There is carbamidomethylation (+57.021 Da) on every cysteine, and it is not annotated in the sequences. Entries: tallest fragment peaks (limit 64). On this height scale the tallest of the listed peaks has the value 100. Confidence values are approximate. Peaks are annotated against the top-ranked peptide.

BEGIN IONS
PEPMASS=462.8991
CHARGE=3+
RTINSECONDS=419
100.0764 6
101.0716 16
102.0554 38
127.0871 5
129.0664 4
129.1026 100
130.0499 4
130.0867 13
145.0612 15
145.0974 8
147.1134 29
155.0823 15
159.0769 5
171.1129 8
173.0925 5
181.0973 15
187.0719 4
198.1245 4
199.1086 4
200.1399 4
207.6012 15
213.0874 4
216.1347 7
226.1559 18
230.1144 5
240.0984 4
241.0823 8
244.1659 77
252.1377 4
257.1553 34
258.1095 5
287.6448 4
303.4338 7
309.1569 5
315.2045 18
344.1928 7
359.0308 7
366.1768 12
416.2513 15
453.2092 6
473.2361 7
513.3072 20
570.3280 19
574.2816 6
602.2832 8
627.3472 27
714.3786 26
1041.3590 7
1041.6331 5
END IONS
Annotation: 101.0716 is Q immonium, 102.0554 is E immonium, 127.0871 is GP-CO internal, 129.1026 is y1-H2O, 130.0867 is y1-NH3, 145.0612 is SG internal, 145.0974 is TA-CO internal, 147.1134 is y1, 155.0823 is GP internal, 159.0769 is AS internal, 173.0925 is TA internal, 198.1245 is b2-H2O, 199.1086 is b2-NH3, 216.1347 is b2, 226.1559 is y2-H2O, 230.1144 is QE-CO internal, 240.0984 is QE-H2O internal, 244.1659 is y2, 257.1553 is y5²⁺, 258.1095 is QE internal, 315.2045 is y3, 344.1928 is b3, 416.2513 is y4, 473.2361 is b4, 513.3072 is y5, 570.3280 is y6, 574.2816 is a5, 602.2832 is b5, 627.3472 is y7, 714.3786 is y8
Rank 1: SKQEEASGGPTAPK
Est. probability: 0.99
Also possible: none
Mass error: -2.3 ppm
Explained intensity: 81%
Cleavages seen: 12 of 13
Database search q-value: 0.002
Protein: Vasodilator-stimulated phosphoprotein (VASP, P50552)
Species: Homo sapiens
Specificity: one end was not made by the enzyme
Residues the ladder does not order: S1-K2

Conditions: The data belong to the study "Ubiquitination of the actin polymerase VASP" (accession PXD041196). Sample from Homo sapiens. Experimental condition: strain: HEK293; material: immunoprecipitated Myc-VASP gel band; genotype: overexpression of Myc-tagged human VASP; treatment: MG-132; dose: 10 µM; time: 1 h; extract: Myc immunoprecipitation. Digestion: trypsin. Recorded with HCD fragmentation (instrument: Q Exactive HF).